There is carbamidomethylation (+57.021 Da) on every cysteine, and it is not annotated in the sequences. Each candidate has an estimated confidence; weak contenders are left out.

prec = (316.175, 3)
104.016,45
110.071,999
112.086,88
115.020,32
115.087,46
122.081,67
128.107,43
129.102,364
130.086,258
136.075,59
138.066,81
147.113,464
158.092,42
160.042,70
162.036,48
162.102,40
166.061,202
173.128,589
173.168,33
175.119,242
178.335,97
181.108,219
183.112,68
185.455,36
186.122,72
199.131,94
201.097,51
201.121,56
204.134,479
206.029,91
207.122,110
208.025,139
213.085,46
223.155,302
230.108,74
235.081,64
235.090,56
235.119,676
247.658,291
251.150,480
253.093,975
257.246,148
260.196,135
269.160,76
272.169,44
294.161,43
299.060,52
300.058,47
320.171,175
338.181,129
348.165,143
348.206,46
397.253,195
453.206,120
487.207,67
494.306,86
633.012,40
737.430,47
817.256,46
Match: SLHDPHLK (0.99)
PTMs: none
Molecular formula: C42H67N13O12
Calculated monoisotopic mass: 945.5032 Da
Matched intensity: 41%
Bonds covered: 6 of 7
Organism: Homo sapiens
Precursor neutral mass: 945.503 Da
What each peak is: 147.113 y1, 260.196 y2, 397.253 y3, 199.131 y3^2+, 494.306 y4, 247.658 y4^2+, 201.121 b2, 338.181 b3, 453.206 b4, 129.102 y1-18, 130.086 y1-17, 183.112 b2-18, 320.171 b3-18, 173.128 a2, 110.071 immonium H

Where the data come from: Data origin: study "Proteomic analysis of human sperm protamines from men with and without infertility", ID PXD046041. Sample organism: Homo sapiens. Sample conditions: material: sperm; extract: acid-extracted protamines, gel bands of protamine 1 and 2. The proteins were cleaved with trypsin. MS used: Orbitrap Fusion Lumos.